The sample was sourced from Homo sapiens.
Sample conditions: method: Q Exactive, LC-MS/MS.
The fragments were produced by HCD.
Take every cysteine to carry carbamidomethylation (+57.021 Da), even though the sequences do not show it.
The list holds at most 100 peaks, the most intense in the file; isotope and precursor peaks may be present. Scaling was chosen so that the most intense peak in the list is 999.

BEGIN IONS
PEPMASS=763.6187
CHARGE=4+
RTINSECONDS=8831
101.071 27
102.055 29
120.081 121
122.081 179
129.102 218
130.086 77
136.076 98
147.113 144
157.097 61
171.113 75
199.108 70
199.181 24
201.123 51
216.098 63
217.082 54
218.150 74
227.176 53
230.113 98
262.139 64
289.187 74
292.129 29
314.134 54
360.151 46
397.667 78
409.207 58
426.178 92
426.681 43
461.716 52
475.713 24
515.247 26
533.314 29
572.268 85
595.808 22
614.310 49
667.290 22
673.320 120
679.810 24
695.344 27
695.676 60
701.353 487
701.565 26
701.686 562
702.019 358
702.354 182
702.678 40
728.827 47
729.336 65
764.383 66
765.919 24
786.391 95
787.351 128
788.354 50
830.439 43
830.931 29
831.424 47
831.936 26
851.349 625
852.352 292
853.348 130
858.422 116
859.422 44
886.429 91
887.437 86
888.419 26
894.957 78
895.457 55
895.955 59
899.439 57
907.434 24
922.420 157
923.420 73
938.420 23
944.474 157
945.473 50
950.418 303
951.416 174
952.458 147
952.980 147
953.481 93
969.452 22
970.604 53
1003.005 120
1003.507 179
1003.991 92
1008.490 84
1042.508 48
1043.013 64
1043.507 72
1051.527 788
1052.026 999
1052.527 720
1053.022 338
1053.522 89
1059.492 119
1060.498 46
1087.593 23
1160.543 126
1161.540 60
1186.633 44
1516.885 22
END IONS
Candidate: M(+15.99)RSMASGGGVPTDEEQATGLEREIMLAAK
Match confidence: tentative, 60%
Lower-ranked matches: MRSM(+15.99)ASGGGVPTDEEQATGLEREIMLAAK (tentative, 40%)
From protein: Cytochrome c oxidase subunit 5B, mitochondrial (COX5B, P10606)
Location: 28-56
Protein's organism: Homo sapiens
Observed mass: 3050.446 Da
Assignments (first sequence): 101.071 is immonium Q | 102.055 is immonium E | 129.102 is y1-H2O | 130.086 is y1-NH3 | 147.113 is y1 | 157.097 is internal GV | 171.113 is internal GL | 199.108 is internal PT | 201.123 is y2-NH3 | 216.098 is internal ASG | 217.082 is internal TD | 218.150 is y2 | 230.113 is internal ATG | 289.187 is y3 | 314.134 is internal PTD | 360.151 is b7-H2O^2 | 397.667 is b8^2 | 426.178 is b9^2 | 426.681 is b9^2 M+1 | 475.713 is b10^2 | 533.314 is y5 | 701.353 is y19^3 | 701.686 is y19^3 M+1 | 702.019 is y19^3 M+2 | 702.354 is y19^3 M+3 | 765.919 is y14^2 | 787.351 is b9-CH4SO | 788.354 is b9-CH4SO M+1 | 830.439 is y15^2 | 851.349 is b9 | 852.352 is b9 M+1 | 853.348 is b9 M+2 | 894.957 is y16^2 | 895.457 is y16^2 M+1 | 895.955 is y16^2 M+2 | 922.420 is a10 | 923.420 is a10 M+1 | 950.418 is b10 | 951.416 is b10 M+1 | 1003.005 is y18^2 | 1003.507 is y18^2 M+1 | 1042.508 is y19-H2O^2 | 1043.013 is y19-H2O^2 M+1 | 1043.507 is y19-H2O^2 M+2 | 1051.527 is y19^2 | 1052.026 is y19^2 M+1 | 1052.527 is y19^2 M+2 | 1053.022 is y19^2 M+3